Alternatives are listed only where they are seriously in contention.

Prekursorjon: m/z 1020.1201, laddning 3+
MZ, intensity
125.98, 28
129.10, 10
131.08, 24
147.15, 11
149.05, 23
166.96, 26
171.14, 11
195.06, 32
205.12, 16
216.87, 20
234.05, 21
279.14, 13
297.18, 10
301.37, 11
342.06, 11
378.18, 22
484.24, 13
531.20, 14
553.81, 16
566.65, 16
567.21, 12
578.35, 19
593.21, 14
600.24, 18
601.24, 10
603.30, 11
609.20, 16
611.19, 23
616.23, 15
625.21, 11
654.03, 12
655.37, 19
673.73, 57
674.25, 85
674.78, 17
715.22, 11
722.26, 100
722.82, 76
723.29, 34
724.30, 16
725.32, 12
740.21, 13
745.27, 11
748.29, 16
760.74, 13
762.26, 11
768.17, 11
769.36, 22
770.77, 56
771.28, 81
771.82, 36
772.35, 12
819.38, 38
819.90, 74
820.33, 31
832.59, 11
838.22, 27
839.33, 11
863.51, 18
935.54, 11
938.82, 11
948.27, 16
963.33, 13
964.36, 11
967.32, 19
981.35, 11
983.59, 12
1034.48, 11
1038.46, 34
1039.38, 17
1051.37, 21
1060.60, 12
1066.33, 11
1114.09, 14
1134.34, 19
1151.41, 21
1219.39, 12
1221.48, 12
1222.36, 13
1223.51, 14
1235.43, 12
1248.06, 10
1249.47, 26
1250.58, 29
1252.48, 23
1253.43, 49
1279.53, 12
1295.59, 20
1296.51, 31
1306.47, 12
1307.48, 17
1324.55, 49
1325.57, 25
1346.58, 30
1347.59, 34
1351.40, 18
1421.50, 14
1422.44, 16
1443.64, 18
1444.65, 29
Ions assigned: 129.10 [y1-H2O]; 147.15 [y1]; 216.87 [b2]; 234.05 [y2]; 378.18 [y4]; 578.35 [y6]; 611.19 [b11++]; 673.73 [y14++]; 722.26 [y15++]; 740.21 [b7-H3PO4]; 748.29 [y8]; 771.28 [y16++]; 819.90 [y17++]; 838.22 [b7]; 839.33 [b7 isotope]; 863.51 [y9]; 948.27 [y28+++]; 1051.37 [y11]; 1221.48 [b11]; 1249.47 [y13]; 1252.48 [b12-H3PO4]; 1346.58 [y14]; 1421.50 [b13 or y28++]; 1443.64 [y15]
Shortlist:
1. (ac)-SSS(ph)PSRNPTNAEAPPPPPTSTDAVAEGSSK	0.50
2. (ac)-SS(ph)SPSRNPTNAEAPPPPPTSTDAVAEGSSK	0.20
3. (ac)-SSSPS(ph)RNPTNAEAPPPPPTSTDAVAEGSSK	0.15
4. (ac)-S(ph)SSPSRNPTNAEAPPPPPTSTDAVAEGSSK	0.10
The site of the modification is ambiguous.
From protein: Protein REVEILLE 8 (RVE8, Q8RWU3)
Position in protein: 2-31

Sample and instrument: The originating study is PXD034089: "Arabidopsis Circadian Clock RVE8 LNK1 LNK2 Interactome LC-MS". organism=Arabidopsis thaliana. Conditions of this sample: material: seedlings; medium: half-strength Murashige and Skoog agar with 1% sucrose; setting: 12 h light:12 h dark, 22 °C. Acquisition was done on Orbitrap Fusion Lumos. MS2 resolution: low (0.5 m/z tolerance).